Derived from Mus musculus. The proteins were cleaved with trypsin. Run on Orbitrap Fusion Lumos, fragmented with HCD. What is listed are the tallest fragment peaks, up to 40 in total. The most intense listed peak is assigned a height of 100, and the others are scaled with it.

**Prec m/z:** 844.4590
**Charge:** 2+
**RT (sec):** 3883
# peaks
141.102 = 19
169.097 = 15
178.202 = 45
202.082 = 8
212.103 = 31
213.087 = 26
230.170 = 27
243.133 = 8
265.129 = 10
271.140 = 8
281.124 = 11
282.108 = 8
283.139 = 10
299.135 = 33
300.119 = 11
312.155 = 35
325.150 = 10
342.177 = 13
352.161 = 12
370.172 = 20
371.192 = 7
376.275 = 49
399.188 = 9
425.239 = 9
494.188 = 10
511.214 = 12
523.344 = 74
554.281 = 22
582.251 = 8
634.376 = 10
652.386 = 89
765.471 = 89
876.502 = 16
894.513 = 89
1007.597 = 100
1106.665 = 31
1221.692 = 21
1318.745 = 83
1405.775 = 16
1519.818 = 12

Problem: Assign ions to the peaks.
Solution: 376.28 is y1 | 523.34 is y2 | 652.39 is y3 | 765.47 is y4 | 894.51 is y5 | 1007.60 is y6 | 1106.67 is y7 | 1221.69 is y8 | 1318.75 is y9 | 1405.78 is y10 | 1519.82 is y11 | 169.10 is b2 | 283.14 is b3 | 370.17 is b4 | 582.25 is b6 | 634.38 is y3-H2O | 876.50 is y5-H2O | 265.13 is b3-H2O | 352.16 is b4-H2O | 141.10 is a2 | 342.18 is a4 | 202.08 is internal NS | 212.10 is internal PN | 213.09 is internal PD | 243.13 is internal LE | 281.12 is internal PNS-H2O | 282.11 is internal SPD-H2O | 299.14 is internal PNS | 300.12 is internal SPD | 312.16 is internal PDV | 399.19 is internal SPDV | 425.24 is internal PDVL | 511.21 is internal PNSPD | 554.28 is internal PDVLE | 230.17 is whole tag

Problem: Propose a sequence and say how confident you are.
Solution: APNSPDVLEIEFK[TMT6plex] (confidence 0.99)

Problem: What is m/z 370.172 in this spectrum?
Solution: mz=370.172; ion=b4; description=the first 4 residues (APNS), charge 1+

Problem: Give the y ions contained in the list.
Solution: y1, y2, y3, y4, y5, y6, y7, y8, y9, y10 and y11.

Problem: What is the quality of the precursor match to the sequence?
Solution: m/z (calc) = 844.4588; error = +0.2 ppm.

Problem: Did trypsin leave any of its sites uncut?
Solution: Missed sites: 0.